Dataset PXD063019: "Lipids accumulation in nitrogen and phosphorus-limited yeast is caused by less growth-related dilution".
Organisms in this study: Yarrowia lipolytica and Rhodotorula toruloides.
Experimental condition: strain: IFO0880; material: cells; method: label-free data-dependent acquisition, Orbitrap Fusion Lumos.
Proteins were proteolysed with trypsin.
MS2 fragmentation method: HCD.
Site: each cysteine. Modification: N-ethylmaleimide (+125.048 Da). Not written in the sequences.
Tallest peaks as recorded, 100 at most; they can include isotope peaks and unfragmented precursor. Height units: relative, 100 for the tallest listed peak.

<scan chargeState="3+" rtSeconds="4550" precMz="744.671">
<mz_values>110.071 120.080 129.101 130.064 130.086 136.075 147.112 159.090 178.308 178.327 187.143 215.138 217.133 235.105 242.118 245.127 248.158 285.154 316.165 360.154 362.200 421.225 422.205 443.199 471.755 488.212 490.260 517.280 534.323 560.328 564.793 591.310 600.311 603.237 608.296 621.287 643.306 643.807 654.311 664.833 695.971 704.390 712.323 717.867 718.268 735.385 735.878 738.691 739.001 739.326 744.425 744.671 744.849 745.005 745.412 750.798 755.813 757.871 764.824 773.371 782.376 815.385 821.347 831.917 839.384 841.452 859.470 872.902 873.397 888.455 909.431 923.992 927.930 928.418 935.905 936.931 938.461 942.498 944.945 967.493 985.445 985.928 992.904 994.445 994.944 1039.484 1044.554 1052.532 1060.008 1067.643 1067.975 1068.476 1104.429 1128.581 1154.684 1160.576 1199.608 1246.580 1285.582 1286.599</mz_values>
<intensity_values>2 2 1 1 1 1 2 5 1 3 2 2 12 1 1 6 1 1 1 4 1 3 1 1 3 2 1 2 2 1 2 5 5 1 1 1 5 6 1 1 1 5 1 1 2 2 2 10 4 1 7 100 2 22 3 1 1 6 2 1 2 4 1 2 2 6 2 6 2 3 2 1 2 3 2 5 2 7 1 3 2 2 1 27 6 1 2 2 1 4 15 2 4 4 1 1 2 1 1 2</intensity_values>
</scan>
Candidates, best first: {"PFDQDDWEAWTHLTQNTK": "secure"}
Matched intensity: 75%
Cleavages seen: 17 of 17
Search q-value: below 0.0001
Cleavage: one end was not made by the enzyme
Ion assignments: 110.07 (H immonium) | 120.08 (F immonium) | 129.10 (y1-H2O) | 130.09 (y1-NH3) | 147.11 (y1) | 159.09 (W immonium) | 187.14 (internal LT-CO) | 215.14 (internal LT) | 217.13 (a2) | 245.13 (b2) | 248.16 (y2) | 360.15 (b3) | 362.20 (y3) | 421.23 (y7++) | 471.76 (y8++) | 488.21 (b4) | 490.26 (y4) | 564.79 (y9++) | 591.31 (y5) | 600.31 (y10++) | 603.24 (b5) | 664.83 (y11++) | 704.39 (y6) | 712.32 (y17+++) | 718.27 (b6) | 739.00 (precursor-NH3+++) | 744.67 (precursor+++) | 745.01 (precursor+++ isotope) | 755.81 (b12-H2O++) | 757.87 (y12++) | 815.39 (y13++) | 821.35 (b13++) | 841.45 (y7) | 872.90 (y14++) | 873.40 (y14++ isotope) | 927.93 (y15-H2O++) | 928.42 (y15-NH3++) | 935.91 (b15++) | 936.93 (y15++) | 942.50 (y8) | 985.45 (y16-H2O++) | 985.93 (y16-NH3++) | 994.45 (y16++) | 994.94 (y16++ isotope) | 1067.98 (y17++) | 1068.48 (y17++ isotope) | 1104.43 (b9) | 1128.58 (y9) | 1199.61 (y10)